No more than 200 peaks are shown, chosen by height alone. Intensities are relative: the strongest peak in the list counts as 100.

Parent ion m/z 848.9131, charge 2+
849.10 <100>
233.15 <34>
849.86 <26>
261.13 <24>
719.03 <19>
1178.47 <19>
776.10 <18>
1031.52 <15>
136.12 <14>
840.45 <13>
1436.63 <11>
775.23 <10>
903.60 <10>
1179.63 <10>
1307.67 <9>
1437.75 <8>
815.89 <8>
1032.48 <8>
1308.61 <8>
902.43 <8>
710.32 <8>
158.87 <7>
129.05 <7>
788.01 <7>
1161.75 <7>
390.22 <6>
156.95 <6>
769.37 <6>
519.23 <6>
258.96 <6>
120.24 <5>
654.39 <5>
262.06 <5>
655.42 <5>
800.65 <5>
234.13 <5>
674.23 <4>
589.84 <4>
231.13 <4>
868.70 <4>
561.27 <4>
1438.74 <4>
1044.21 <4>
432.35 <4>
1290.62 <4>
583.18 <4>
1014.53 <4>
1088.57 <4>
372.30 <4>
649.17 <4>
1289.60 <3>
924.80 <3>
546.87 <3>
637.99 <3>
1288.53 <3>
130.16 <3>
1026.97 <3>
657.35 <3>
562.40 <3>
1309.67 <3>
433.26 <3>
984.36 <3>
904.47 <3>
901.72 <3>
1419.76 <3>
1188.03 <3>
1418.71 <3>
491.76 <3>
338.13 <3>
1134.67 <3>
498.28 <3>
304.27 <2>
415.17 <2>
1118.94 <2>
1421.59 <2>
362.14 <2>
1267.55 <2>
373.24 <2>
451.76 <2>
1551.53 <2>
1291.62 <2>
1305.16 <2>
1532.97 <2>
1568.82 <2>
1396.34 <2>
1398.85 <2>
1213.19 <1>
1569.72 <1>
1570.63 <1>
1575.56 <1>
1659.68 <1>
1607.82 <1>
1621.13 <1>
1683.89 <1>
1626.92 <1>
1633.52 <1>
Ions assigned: 432.35 y3, 561.27 y4, 674.23 y5, 902.43 y7, 451.76 y7^2+, 1031.52 y8, 1178.47 y9, 589.84 y9^2+, 1307.67 y10, 654.39 y10^2+, 1436.63 y11, 719.03 y11^2+, 261.13 b2, 390.22 b3, 519.23 b4, 1421.59 b11, 776.10 b12^2+, 129.05 y1-H2O, 415.17 y3-NH3, 657.35 y5-NH3, 1014.53 y8-NH3, 1289.60 y10-H2O, 1290.62 y10-NH3, 1418.71 y11-H2O, 372.30 b3-H2O, 233.15 a2, 362.14 a3, 1032.48 y8 M+1, 1179.63 y9 M+1, 1291.62 y10-NH3 M+1, 1308.61 y10 M+1, 1437.75 y11 M+1
Proposed peptide: FLEEFENNLEREK
Chance of being right: 99%
Modified residues: none | Molecular formula: C75H113N19O26 | Monoisotopic mass: 1695.8104 Da | Error: +0.7 ppm | Explained intensity: 42% | Organism: Mus musculus | Stretches of unproven order: F1-L2

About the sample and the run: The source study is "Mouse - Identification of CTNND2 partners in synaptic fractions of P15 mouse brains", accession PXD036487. organism=Mus musculus. The digesting enzyme was trypsin. Setup: Orbitrap Fusion, HCD. Expect fragment mass errors of up to 0.5 m/z.